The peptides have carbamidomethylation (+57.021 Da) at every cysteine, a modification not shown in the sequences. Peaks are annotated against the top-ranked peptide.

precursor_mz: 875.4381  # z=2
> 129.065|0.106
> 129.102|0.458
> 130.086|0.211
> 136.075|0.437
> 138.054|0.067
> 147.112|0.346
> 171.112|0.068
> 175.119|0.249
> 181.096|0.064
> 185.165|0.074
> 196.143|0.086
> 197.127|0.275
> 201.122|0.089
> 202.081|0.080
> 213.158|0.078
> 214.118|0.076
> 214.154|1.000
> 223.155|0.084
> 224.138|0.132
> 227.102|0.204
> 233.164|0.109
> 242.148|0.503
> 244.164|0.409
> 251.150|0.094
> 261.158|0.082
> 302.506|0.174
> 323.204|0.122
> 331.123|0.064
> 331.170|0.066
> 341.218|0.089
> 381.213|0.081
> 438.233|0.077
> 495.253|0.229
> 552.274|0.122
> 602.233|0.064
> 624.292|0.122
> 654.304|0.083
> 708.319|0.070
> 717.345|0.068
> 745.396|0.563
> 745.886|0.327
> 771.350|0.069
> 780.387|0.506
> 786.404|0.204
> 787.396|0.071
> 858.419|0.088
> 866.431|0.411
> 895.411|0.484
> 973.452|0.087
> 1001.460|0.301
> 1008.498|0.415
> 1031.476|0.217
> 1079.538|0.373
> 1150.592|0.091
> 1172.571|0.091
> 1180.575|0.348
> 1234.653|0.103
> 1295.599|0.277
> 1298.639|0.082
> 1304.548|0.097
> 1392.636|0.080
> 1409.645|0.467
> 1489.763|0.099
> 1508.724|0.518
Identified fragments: 147.112: y1 +K | 381.213: y3 +SF | 495.253: y4 +N | 624.292: y5 +E | 780.387: y7 +GV | 895.411: y8 +D | 1008.498: y9 +L | 1079.538: y10 +A | 1180.575: y11 +T | 1295.599: y12 +D | 1409.645: y13 +N | 1508.724: y14 +V | 242.148: b2 +QI | 341.218: b3 +V | 129.102: y1-H2O | 130.086: y1-NH3 | 1392.636: y13-NH3 | 224.138: b2-H2O | 323.204: b3-H2O | 438.233: b4-NH3 | 552.274: b5-H2O | 654.304: b6-NH3 | 214.154: a2 | 866.431: precursor-H2O++ | 185.165: int. IV-CO | 202.081: int. NS | 213.158: int. IV | 214.118: int. VN | 331.123: int. NDT
Proposed sequence: QIVNDTALDGVENSFK
Probability: 99%
Chemical formula: C75H120N20O28 | Monoisotopic mass: 1748.8581 Da | Precursor mass error: +2.0 ppm | Explained intensity: 59% | Bond coverage: 12 of 15 | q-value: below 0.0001 | Organism: Nasonia vitripennis | Observed mass: 1748.862 Da | Residues the ladder does not order: Q1-I2, G10-V11, S14-F15

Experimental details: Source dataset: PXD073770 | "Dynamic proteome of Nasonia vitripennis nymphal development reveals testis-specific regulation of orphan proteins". Sample source (organism): Nasonia vitripennis. The enzyme used for digestion was trypsin. Tandem mass spectra were obtained on Q Exactive HF.